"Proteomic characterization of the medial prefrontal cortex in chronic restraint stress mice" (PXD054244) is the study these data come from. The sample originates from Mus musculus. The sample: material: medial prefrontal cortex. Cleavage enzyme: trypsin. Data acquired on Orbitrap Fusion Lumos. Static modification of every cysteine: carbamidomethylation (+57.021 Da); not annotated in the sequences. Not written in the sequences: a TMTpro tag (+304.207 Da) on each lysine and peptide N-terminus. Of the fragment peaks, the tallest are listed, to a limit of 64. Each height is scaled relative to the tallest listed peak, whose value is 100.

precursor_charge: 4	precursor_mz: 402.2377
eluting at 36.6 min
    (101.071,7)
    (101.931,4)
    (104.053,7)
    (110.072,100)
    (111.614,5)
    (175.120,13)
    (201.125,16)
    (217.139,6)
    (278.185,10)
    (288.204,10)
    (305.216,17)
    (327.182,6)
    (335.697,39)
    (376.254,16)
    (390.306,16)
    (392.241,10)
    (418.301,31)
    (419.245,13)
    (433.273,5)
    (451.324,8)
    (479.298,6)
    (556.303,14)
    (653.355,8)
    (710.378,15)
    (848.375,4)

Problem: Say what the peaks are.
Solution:
- y1 +R, 175.120
- y2 +L, 288.204
- y3 +M, 419.245
- y4 +H, 556.303
- y5 +P, 653.355
- y5²⁺, 327.182
- y6 +G, 710.378
- b1 +L, 418.301
- b2²⁺ +H, 278.185
- b3²⁺ +D, 335.697
- b4²⁺ +L, 392.241
- a1, 390.306
- M immonium, 104.053
- H immonium, 110.072
- cleaved tag, 305.216

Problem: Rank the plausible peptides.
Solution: LHDLLGPHMLR
Estimated confidence: 0.99

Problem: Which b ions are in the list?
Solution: b1, b2, b3 and b4.